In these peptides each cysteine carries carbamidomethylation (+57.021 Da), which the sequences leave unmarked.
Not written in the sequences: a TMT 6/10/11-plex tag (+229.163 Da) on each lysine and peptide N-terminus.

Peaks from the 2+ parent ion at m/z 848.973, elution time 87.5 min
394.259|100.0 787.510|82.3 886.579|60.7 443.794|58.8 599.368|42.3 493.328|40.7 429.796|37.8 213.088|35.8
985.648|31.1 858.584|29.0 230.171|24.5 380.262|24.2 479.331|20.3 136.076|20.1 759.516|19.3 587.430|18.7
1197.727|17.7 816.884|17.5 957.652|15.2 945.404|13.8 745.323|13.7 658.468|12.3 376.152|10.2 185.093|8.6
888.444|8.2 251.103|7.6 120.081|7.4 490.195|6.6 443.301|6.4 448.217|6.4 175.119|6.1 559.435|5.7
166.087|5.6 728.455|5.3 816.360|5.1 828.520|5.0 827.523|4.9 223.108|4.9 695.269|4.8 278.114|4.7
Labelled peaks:
y1 +F 166.087
y2 +G 223.108
b1 +K 587.430
b2 +A 658.468
b3 +E 787.510
b4 +V 886.579
b5 +V 985.648
b5^2 493.328
b7 +PD 1197.727
b7^2 599.368
y6-NH3 695.269
a1 559.435
a3 759.516
a4 858.584
a5 957.652
int(PD-CO) 185.093
int(PD) 213.088
int(YN) 278.114
int(PDY) 376.152
int(PDYN) 490.195
Imm-F 120.081
Imm-Y 136.076
whole tag 230.171
Likeliest peptide: KAEVVPDYNGF (confident, 99%)
PTMs: only the fixed ones | Molecular formula: C73[13C]8H123N15[15N]2O22 | Matched intensity: 60% | Taxon: Desulfitobacterium hafniense | Measured neutral mass: 1695.931 Da

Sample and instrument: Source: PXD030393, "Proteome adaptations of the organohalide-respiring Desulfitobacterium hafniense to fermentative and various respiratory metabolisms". The sample was prepared from Desulfitobacterium hafniense DCB-2. Experimental condition: strain: DCB-2; material: cells; extract: OFF-Gel peptide fraction; fraction: 01. Enzyme: trypsin. MS instrument: Orbitrap Fusion Lumos | fragmentation: HCD.